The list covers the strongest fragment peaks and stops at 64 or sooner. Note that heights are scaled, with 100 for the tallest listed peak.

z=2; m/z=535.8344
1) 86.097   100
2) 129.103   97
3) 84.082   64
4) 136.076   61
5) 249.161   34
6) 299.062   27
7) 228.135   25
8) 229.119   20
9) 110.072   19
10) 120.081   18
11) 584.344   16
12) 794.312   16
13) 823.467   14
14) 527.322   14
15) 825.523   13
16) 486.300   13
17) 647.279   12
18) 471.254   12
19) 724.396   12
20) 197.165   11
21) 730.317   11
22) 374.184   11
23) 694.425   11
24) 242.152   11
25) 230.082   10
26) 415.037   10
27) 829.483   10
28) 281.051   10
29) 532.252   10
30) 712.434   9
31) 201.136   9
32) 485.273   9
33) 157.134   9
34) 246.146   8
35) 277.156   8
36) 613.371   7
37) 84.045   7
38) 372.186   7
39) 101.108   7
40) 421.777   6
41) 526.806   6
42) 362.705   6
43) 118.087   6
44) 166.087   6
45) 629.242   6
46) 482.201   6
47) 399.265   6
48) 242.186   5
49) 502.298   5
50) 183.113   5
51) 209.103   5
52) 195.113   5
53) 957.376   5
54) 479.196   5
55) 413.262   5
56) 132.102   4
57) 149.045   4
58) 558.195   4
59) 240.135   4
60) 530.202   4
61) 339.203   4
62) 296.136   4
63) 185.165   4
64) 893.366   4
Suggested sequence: KINEKVLQV
Est. probability: 99%
Mods: none; Formula: C48H87N13O14; Theoretical neutral mass: 1069.6495 Da; Intensity explained: 37%; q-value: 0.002; Species: Homo sapiens; Neutral mass: 1069.654 Da; Residues the ladder does not order: K1-I2, N3-E4
Peaks accounted for:
1) 86.097   100 = imm L/I
2) 129.103   97 = none
3) 84.082   64 = imm K-17
4) 136.076   61 = none
5) 249.161   34 = none
6) 299.062   27 = none
7) 228.135   25 = y2-18
8) 229.119   20 = y2-17
9) 110.072   19 = none
10) 120.081   18 = none
11) 584.344   16 = none
12) 794.312   16 = none
13) 823.467   14 = none
14) 527.322   14 = precursor-17(2+)
15) 825.523   13 = b7
16) 486.300   13 = none
17) 647.279   12 = none
18) 471.254   12 = none
19) 724.396   12 = none
20) 197.165   11 = none
21) 730.317   11 = none
22) 374.184   11 = none
23) 694.425   11 = b6-18
24) 242.152   11 = none
25) 230.082   10 = none
26) 415.037   10 = none
27) 829.483   10 = y7
28) 281.051   10 = none
29) 532.252   10 = none
30) 712.434   9 = b6
31) 201.136   9 = none
32) 485.273   9 = b4
33) 157.134   9 = none
34) 246.146   8 = y2
35) 277.156   8 = none
36) 613.371   7 = b5
37) 84.045   7 = imm E-18
38) 372.186   7 = NEK internal
39) 101.108   7 = a1
40) 421.777   6 = none
41) 526.806   6 = none
42) 362.705   6 = none
43) 118.087   6 = y1
44) 166.087   6 = none
45) 629.242   6 = none
46) 482.201   6 = none
47) 399.265   6 = none
48) 242.186   5 = b2
49) 502.298   5 = none
50) 183.113   5 = none
51) 209.103   5 = none
52) 195.113   5 = none
53) 957.376   5 = none
54) 479.196   5 = none
55) 413.262   5 = b7(2+)
56) 132.102   4 = none
57) 149.045   4 = none
58) 558.195   4 = none
59) 240.135   4 = none
60) 530.202   4 = none
61) 339.203   4 = b3-17
62) 296.136   4 = none
63) 185.165   4 = none
64) 893.366   4 = none

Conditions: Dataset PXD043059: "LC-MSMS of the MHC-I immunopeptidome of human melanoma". Taxon: Homo sapiens. The sample: extract: MHC class I immunoprecipitated peptides. The peptides were measured without protease digestion. Instrument: orbitrap.